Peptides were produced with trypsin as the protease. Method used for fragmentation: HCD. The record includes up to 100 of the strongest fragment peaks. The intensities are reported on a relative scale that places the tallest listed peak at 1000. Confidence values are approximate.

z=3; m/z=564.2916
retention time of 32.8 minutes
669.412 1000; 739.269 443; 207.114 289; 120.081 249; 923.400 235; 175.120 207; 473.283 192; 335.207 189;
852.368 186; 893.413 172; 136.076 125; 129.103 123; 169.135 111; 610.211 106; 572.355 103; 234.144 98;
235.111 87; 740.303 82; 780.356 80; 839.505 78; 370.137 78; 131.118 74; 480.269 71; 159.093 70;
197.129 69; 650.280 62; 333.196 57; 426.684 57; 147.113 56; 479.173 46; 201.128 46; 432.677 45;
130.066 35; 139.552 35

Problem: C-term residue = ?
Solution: Arginine, symbol R.

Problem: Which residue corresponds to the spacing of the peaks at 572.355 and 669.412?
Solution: The distance between the peaks is 97.057, which fits the residue mass of proline (P), 97.053.

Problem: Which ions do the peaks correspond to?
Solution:
175.120 y(1)
473.283 y(4)
572.355 y(5)
669.412 y(6)
335.207 y(6)^2
839.505 y(8)
610.211 b(5)
739.269 b(6)
370.137 b(6)^2
852.368 b(7)
426.684 b(7)^2
923.400 b(8)
169.135 internal VP-CO
197.129 internal VP

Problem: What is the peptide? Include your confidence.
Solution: DHDNQEIAVPVANLR (confident, 99%)

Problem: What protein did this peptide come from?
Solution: Nucleoplasmin-3 (Npm3, Q9CPP0), residues 88 to 102.

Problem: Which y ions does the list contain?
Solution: y1, y4, y5, y6 and y8.